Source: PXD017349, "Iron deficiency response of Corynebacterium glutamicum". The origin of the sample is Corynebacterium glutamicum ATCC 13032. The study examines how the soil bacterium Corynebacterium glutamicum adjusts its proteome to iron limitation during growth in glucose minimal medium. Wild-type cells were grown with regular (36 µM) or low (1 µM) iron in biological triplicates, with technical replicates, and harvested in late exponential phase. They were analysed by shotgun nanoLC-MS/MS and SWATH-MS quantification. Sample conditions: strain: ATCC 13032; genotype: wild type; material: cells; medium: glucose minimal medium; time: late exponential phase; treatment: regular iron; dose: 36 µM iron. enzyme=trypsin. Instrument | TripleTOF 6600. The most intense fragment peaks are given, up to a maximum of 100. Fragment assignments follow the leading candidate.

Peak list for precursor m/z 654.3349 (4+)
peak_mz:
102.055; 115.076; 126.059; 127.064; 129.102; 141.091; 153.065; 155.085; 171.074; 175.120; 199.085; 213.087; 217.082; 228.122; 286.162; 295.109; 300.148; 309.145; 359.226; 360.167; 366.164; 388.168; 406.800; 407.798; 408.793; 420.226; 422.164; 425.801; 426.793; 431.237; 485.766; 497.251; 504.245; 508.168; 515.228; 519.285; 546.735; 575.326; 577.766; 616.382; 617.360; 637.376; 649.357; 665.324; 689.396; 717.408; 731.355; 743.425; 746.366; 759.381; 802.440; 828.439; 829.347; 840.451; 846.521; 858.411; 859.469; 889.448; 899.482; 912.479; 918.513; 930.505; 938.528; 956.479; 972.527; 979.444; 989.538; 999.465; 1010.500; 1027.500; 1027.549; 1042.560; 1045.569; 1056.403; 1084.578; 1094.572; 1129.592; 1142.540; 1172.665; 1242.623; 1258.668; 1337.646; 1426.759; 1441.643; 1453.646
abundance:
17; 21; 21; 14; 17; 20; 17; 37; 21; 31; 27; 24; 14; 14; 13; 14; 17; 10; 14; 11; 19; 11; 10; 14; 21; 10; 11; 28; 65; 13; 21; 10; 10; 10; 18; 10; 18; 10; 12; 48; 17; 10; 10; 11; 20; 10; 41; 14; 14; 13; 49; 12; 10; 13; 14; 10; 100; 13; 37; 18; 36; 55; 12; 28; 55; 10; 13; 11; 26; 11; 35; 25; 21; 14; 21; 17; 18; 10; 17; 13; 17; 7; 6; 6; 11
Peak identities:
y(5): 616.382
y(7) +GE: 802.440
y(8) +G: 859.469
y(9) +A: 930.505
y(10) +P: 1027.549
y(11) +G: 1084.578
y(13) +SA: 1242.623
y(15) +AL: 1426.759
y(19)²⁺: 972.527
b(2) +ES: 217.082
y(1)-H2O: 129.102
y(9)-H2O: 912.479
a(1): 102.055
Sequences that fit:
#1 ESNPDAGYRVVALSAGPAGGEEALRK, good
Calculated monoisotopic mass: 2613.3147 Da
Error: -1.6 ppm
Matched intensity: 27%
Bond coverage: 10 of 25
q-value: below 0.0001